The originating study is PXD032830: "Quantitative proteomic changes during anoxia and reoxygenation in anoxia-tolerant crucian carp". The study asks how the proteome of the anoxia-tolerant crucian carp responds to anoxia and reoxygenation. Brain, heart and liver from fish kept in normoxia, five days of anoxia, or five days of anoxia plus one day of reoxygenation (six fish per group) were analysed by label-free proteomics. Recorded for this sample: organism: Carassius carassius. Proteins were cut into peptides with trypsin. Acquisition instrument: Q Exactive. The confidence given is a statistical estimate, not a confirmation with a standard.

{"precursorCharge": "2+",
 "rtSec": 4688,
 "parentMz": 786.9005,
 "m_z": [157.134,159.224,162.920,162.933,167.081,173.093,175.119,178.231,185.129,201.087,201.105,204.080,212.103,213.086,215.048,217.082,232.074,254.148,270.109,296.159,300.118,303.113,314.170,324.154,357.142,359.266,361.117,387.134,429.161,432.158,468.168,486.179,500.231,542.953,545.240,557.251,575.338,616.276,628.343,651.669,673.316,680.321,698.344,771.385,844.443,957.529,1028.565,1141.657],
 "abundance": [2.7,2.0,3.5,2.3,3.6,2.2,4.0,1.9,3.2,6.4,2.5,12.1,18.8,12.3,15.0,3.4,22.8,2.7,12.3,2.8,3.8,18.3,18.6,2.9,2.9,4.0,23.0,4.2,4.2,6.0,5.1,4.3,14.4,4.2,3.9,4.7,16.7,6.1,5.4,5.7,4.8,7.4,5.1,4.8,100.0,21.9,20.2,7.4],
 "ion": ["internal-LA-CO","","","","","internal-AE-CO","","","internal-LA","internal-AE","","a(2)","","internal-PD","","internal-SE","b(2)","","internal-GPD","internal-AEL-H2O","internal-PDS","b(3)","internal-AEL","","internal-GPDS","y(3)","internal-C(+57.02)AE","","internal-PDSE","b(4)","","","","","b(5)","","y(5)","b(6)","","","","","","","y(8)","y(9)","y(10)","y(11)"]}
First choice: AC(+57.02)AELALGPDSEVLK
How sure: secure
Monoisotopic mass: 1571.7865 Da; Precursor error: -0.0 ppm; Bonds covered: 8 of 14; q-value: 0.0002